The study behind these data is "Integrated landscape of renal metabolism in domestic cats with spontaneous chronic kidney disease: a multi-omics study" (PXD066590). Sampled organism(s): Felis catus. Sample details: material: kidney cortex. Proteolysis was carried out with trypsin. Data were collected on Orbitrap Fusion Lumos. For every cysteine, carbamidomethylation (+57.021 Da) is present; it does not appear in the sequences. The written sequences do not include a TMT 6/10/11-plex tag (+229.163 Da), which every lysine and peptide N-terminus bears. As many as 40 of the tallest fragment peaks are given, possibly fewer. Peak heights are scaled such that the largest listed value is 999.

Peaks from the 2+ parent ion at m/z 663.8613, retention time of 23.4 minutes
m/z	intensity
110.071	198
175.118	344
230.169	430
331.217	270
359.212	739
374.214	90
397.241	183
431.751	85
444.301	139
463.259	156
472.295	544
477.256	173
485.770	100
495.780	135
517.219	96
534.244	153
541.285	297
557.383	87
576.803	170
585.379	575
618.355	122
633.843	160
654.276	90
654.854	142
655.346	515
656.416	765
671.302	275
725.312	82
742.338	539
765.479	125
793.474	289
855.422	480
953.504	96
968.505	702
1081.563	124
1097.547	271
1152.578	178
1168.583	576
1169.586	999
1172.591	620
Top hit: ELIAHCQAR
Conf.: almost certain
Chemical formula: C53[13C]4H96N17[15N]O16S | Calculated monoisotopic mass: 1325.7077 Da | Precursor error: +0.3 ppm | Share of listed intensity explained: 72% | Bond coverage: 8 of 8 | Organism: Felis catus | Observed mass: 1325.708 Da | Residues whose order the peaks leave open: none
Peaks accounted for: Imm-H (110.071), y1 (175.118), cleaved tag (230.169), a1 (331.217), b1 (359.212), y3 (374.214), b5(2+) (397.241), a2 (444.301), b2 (472.295), b6(2+) (477.256), y4-NH3 (517.219), y4 (534.244), b7(2+) (541.285), a3 (557.383), b8(2+) (576.803), b3 (585.379), y5-NH3 (654.276), p-H2O(2+) (654.854), p-NH3(2+) (655.346), b4 (656.416), y5 (671.302), y6-NH3 (725.312), y6 (742.338), a5 (765.479), b5 (793.474), y7 (855.422), b6 (953.504), y8 (968.505), b7 (1081.563)